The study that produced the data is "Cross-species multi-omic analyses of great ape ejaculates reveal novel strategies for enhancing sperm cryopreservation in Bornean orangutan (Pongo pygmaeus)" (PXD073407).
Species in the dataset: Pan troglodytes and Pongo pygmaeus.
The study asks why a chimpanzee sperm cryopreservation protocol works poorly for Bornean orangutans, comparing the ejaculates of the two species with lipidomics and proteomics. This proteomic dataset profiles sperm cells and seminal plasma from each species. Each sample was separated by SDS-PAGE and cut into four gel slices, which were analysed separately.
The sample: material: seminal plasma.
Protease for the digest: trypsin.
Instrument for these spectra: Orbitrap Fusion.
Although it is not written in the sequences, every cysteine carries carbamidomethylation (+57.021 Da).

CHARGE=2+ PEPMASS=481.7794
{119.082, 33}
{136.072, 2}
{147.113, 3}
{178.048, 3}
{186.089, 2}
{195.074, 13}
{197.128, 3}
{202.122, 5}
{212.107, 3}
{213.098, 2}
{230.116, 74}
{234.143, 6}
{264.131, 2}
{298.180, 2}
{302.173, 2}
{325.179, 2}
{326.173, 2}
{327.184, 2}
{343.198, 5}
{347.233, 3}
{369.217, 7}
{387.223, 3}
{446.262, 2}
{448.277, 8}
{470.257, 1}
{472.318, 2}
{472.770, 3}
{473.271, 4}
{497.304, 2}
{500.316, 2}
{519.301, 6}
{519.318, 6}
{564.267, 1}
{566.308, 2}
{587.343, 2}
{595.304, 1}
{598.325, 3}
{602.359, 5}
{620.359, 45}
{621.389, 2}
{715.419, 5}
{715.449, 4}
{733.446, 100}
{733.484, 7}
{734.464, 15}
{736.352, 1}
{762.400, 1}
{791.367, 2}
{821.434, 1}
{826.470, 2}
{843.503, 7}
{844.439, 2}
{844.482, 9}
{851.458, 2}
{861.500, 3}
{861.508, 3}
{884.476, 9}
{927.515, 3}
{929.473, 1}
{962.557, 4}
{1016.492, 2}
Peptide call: TQLTATLSK (almost certain)
Chemical formula: C41H75N11O15; Intensity explained: 66%; Bonds covered: 8 of 8; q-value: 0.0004; Protein match: Immunglobulin alpha heavy chain (A2NVA6); Position in protein: 210-218; Organism: Pongo pygmaeus; Residues the ladder does not order: none
Fragment matches: 733.446 (y7), 230.116 (b2), 620.359 (y6), 844.482 (y8-NH3), 448.277 (y4), 843.503 (y8-H2O), 234.143 (y2), 519.318 (y5), 202.122 (a2), 343.198 (b3), 602.359 (y6-H2O), 473.271 (parent-NH3++), 962.557 (parent), 598.325 (b6-H2O), 861.508 (y8), 472.770 (parent-H2O++), 147.113 (y1), 212.107 (b2-H2O), 347.233 (y3), 387.223 (int(LTAT)), 326.173 (b3-NH3), 302.173 (y6-NH3++)